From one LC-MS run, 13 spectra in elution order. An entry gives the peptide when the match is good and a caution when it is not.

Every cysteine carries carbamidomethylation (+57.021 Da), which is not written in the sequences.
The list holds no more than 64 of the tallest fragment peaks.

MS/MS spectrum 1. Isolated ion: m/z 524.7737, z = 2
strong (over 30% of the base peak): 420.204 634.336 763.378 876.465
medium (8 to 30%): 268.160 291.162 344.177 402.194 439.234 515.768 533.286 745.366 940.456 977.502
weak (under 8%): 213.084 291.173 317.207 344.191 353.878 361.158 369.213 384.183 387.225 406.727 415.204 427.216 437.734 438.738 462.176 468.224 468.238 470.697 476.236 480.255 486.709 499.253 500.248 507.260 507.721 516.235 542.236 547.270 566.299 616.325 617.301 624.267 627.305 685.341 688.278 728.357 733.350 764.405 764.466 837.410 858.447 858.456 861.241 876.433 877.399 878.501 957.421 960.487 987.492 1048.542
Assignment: ATLETIESGK, probability 0.99
Neutral mass: 1047.533 Da
Peaks accounted for:
268.160 b3-H2O
291.162 y3
344.177 int(TLE)
402.194 y4-H2O
420.204 y4
438.738 y8++
480.255 y9-H2O++
515.768 precursor-H2O++
533.286 y5
616.325 y6-H2O
617.301 y6-NH3
634.336 y6
745.366 y7-H2O
763.378 y7
858.456 y8-H2O
876.465 y8
960.487 y9-NH3
977.502 y9
1048.542 precursor

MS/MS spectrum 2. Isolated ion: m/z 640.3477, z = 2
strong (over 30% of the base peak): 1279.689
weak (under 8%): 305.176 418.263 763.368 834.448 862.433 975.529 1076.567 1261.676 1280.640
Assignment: IRGSYEGVLTGK, probability 0.90
Neutral mass: 1278.681 Da
Peaks accounted for:
418.263 y4
763.368 b7
862.433 b8
1076.567 b10
1279.689 precursor

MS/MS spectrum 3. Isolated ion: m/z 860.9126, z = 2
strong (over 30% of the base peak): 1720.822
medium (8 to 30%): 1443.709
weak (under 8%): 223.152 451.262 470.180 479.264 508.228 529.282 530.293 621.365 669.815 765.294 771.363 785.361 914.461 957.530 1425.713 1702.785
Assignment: YNPSSDTPTHAVLYR, probability 0.90
Neutral mass: 1719.811 Da
Peaks accounted for:
451.262 y3
621.365 y5
765.294 b7
1425.713 y13-H2O
1443.709 y13
1720.822 precursor

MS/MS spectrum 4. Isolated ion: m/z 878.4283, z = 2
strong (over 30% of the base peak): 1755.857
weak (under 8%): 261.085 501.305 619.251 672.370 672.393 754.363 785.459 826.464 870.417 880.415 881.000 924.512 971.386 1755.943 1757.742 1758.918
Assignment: CVMEVSQHLGNNIVR, probability 0.90
Neutral mass: 1754.842 Da
Peaks accounted for:
501.305 y4
619.251 b5
672.370 y6
785.459 y7
1755.857 precursor

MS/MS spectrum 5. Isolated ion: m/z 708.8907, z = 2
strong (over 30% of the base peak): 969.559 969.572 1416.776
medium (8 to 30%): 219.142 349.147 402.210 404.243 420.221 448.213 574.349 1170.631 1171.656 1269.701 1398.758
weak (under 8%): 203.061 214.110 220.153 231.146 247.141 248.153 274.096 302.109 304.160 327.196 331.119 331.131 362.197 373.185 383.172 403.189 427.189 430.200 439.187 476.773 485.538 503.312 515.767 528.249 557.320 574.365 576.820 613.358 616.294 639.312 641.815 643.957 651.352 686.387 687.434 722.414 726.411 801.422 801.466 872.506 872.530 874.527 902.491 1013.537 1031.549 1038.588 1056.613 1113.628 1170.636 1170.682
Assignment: FVGGSPANIAVGVTK, probability 0.99
Neutral mass: 1415.767 Da
Peaks accounted for:
247.141 b2
248.153 y2
304.160 b3
404.243 y4
420.221 a5
430.200 b5-H2O
448.213 b5
476.773 y10-NH3++
503.312 y5
557.320 y12++
574.349 y6
576.820 y13-H2O++
616.294 b7
687.434 y7
801.466 y8
872.530 y9
969.572 y10
1013.537 b11
1038.588 y11-H2O
1056.613 y11
1113.628 y12
1170.636 y13
1269.701 y14
1416.776 precursor

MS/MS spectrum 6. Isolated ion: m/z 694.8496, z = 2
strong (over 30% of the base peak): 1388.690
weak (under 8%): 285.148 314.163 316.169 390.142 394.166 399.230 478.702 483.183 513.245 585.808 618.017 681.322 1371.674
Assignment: RLEMPVFPEDR, probability 0.60
Neutral mass: 1387.685 Da
Peaks accounted for:
314.163 b5++
399.230 b3
513.245 b4-NH3
1388.690 precursor

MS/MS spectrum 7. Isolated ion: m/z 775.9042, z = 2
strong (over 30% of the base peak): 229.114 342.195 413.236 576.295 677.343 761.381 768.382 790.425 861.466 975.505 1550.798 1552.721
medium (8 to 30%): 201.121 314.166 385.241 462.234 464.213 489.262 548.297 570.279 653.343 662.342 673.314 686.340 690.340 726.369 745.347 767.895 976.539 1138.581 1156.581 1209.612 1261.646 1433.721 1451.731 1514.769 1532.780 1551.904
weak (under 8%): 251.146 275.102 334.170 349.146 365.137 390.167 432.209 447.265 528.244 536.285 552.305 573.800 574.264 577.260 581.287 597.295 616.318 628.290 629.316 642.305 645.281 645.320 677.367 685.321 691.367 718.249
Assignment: VELAYNALTSGEGVK, probability 0.99
Neutral mass: 1549.794 Da
Peaks accounted for:
201.121 a2
229.114 b2
342.195 b3
349.146 int(AYN)
385.241 a4
413.236 b4
462.234 int(LAYN)
489.262 y5
576.295 b5
653.343 y13-NH3++
662.342 a6
673.314 b6-NH3
677.343 y7
690.340 b6
726.369 y14++
761.381 b7
790.425 y8
861.466 y9
975.505 b9
1138.581 y11
1209.612 y12
1433.721 y14-H2O
1451.731 y14
1550.798 precursor

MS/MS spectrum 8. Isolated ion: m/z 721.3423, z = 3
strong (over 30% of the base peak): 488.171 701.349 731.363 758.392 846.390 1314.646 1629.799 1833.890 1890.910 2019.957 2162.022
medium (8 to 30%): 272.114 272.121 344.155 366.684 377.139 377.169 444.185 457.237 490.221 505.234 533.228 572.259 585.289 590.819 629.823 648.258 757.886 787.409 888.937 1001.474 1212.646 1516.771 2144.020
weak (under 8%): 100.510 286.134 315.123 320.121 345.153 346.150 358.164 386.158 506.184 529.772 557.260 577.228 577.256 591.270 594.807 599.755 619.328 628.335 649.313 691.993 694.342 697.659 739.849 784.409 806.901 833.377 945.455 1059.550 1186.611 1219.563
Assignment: AAEGGFDISGAQIVDPEKSDR, probability 0.99
Neutral mass: 2161.005 Da
Peaks accounted for:
272.121 b3
320.121 int(GFD)
344.155 int(SGAQ)
377.169 y3
386.158 b5
505.234 a6
529.772 y9++
533.228 b6
585.289 y10-NH3++
648.258 b7
649.313 y12-NH3++
701.349 y13++
731.363 y6
757.886 y14++
758.392 y14++ 13C
806.901 y15-NH3++
846.390 y7
888.937 y16++
945.455 y8
1001.474 y19-H2O++
1186.611 y10
1314.646 y12
1629.799 y15
1833.890 y17
1890.910 y18
2019.957 y19
2162.022 precursor

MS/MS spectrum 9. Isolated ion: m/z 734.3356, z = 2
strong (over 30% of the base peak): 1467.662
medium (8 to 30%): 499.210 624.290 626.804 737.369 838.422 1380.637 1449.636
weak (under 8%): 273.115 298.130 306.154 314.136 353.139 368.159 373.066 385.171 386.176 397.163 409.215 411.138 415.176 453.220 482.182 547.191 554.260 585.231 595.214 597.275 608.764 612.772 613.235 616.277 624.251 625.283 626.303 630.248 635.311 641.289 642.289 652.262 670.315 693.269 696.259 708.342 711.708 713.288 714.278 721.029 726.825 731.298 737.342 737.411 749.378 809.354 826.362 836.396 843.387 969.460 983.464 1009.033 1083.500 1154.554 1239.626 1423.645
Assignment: SPEANMTLGNFMR, probability 0.99
Neutral mass: 1466.657 Da
Peaks accounted for:
306.154 y2
314.136 b3
385.171 b4
453.220 y3
482.182 b5-NH3
499.210 b5
613.235 b6-NH3
624.290 y5
630.248 b6
642.289 y11++
713.288 b7-H2O
714.278 b7-NH3
731.298 b7
737.369 y6
826.362 b8-H2O
838.422 y7
969.460 y8
1083.500 y9
1154.554 y10
1380.637 y12
1467.662 precursor

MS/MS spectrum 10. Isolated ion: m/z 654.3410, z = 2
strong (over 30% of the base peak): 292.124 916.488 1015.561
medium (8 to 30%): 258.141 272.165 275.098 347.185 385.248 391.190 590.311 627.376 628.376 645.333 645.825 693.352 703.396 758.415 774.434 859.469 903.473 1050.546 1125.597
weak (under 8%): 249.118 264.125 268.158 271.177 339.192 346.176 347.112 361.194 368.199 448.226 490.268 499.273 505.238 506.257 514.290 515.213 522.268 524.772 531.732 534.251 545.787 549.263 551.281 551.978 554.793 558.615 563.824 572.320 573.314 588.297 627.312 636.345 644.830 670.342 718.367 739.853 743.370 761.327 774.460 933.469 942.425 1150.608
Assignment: SAVFEALTAAAEK, probability 0.90
Neutral mass: 1306.667 Da
Peaks accounted for:
258.141 b3
347.185 y3
506.257 a5
534.251 b5
590.311 y6
645.333 precursor-H2O++
645.825 precursor-NH3++
703.396 y7
718.367 b7
774.434 y8
903.473 y9
1050.546 y10

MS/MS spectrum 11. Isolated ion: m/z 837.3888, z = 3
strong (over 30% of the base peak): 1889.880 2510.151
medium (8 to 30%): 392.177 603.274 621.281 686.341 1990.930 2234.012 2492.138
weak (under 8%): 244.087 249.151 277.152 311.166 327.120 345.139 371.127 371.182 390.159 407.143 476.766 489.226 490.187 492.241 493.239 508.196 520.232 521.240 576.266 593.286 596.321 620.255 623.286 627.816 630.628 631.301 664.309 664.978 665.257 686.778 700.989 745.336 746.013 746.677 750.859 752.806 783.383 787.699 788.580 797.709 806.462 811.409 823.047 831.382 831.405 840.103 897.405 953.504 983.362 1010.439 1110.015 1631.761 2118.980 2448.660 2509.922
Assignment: YIDGATPYEEPCYGHLADAVIR, probability 0.90
Neutral mass: 2509.145 Da
Peaks accounted for:
277.152 b2
345.139 int(DGAT)
392.177 b3
492.241 a5
520.232 b5
593.286 a6
603.274 b6-H2O
621.281 b6
686.341 y12++
745.336 y20+++
750.859 y13++
831.382 precursor-H2O+++
1010.439 b9
1889.880 y16
1990.930 y17
2118.980 y19
2234.012 y20
2510.151 precursor

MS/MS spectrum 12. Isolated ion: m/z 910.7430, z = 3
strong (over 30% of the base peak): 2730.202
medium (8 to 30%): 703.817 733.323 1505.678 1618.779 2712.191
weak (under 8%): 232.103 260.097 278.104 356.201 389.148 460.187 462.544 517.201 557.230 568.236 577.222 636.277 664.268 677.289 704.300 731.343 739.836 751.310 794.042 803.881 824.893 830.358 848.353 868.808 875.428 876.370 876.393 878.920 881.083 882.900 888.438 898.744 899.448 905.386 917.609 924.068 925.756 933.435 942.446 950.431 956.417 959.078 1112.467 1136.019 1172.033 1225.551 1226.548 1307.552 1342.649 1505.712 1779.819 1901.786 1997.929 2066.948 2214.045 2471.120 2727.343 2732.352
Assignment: NEFDAVVDKCEVVIYTDPAECTR, probability 0.90
Neutral mass: 2729.207 Da
Peaks accounted for:
389.148 int(CEV)
577.222 b5
636.277 y5
703.817 b12++
733.323 y6
830.358 y7-H2O
848.353 y7
882.900 b15-NH3++
933.435 b16-NH3++
1112.467 y9
1225.551 y10
1226.548 y10 13C
1307.552 b11
1505.678 b13
1618.779 b14
1997.929 b17

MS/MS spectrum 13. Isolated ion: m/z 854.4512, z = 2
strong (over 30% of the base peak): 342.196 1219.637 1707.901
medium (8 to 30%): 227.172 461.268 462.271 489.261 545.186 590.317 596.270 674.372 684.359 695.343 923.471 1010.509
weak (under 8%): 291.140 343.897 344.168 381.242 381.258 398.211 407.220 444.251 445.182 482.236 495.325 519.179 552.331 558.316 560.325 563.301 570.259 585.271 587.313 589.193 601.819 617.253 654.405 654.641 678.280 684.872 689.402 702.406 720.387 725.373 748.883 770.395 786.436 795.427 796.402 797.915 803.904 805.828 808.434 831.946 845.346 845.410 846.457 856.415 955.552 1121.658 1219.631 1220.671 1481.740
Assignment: LIDFPLSNLVNSGYR, probability 0.99
Neutral mass: 1706.888 Da
Peaks accounted for:
227.172 b2
342.196 b3
482.236 y4
489.261 b4
596.270 y5
601.819 y11-NH3++
695.343 y6
786.436 b7
797.915 y14++
808.434 y7
1219.637 y11
1481.740 y13
1707.901 precursor

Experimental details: Digestion of the proteins employed trypsin.